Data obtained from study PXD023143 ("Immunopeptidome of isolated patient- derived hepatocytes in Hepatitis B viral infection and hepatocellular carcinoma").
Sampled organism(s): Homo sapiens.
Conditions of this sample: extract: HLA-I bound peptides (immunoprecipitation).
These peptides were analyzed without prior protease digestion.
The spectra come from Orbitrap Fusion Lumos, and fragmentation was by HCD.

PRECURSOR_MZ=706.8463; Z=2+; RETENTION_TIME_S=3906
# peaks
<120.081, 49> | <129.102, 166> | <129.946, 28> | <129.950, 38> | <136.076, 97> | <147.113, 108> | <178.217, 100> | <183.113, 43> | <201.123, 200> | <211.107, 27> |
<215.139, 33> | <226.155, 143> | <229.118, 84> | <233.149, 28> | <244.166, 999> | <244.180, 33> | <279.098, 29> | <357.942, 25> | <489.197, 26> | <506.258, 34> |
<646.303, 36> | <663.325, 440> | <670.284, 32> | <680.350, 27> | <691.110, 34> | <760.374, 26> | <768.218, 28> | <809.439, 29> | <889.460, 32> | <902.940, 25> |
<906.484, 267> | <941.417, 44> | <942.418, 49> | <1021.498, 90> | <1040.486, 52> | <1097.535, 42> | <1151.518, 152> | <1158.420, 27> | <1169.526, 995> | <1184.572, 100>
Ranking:
  EVYDPFRFDPK (confidence 99%)
Theoretical neutral mass: 1411.6772 Da
Matched intensity: 85%
Bonds covered: 7 of 10
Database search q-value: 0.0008
Species: Homo sapiens
Observed mass: 1411.678 Da
Order not fixed by the main ion series: E1-V2, F6-R7, F8-D9
Ion assignments: 147.113 y1, 244.166 y2, 506.258 y4, 809.439 y6, 906.484 y7, 1021.498 y8, 1184.572 y9, 229.118 b2, 1169.526 b9, 129.102 y1-H2O, 226.155 y2-H2O, 889.460 y7-NH3, 211.107 b2-H2O, 489.197 b4-H2O, 1151.518 b9-H2O, 201.123 a2, 279.098 int YD, 663.325 int PFRFD, 760.374 int PFRFDP, 120.081 immonium F, 136.076 immonium Y